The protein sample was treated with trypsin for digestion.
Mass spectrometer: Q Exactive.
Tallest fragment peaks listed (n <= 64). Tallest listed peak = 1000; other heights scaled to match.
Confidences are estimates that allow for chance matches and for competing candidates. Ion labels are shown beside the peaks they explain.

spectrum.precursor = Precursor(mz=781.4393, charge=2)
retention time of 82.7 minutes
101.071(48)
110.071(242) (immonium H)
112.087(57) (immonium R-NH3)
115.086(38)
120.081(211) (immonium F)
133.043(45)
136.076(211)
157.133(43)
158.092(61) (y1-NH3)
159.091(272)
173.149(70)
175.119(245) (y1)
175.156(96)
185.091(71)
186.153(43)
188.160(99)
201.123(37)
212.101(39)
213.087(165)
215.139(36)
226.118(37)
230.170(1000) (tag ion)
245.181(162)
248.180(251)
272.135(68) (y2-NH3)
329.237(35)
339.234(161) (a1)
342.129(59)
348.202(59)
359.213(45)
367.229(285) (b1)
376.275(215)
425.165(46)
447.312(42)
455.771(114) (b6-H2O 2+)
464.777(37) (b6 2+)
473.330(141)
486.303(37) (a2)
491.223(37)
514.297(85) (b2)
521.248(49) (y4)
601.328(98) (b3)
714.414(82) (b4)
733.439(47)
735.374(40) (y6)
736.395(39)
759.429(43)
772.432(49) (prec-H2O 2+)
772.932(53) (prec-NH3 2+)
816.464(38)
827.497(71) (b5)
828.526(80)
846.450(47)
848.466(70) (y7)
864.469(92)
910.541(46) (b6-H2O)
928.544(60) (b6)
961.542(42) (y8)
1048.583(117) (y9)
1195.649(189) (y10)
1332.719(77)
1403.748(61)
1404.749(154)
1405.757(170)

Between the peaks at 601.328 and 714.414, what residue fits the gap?
The two peaks differ by 113.086; this matches leucine or isoleucine (L/I), residue mass 113.084.

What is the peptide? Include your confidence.
[TMT6plex]-HFSLLTIMTNR (confidence 0.99)

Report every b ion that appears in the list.
b1, b2, b3, b4, b5 and b6.

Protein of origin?
Vitamin D-binding protein (GC, Q3MHN5), residues 208 to 218 (not unique: other genes encoding it, 1).

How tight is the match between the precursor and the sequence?
Calc. m/z 781.4397, error -0.6 ppm.

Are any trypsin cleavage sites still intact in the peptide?
No.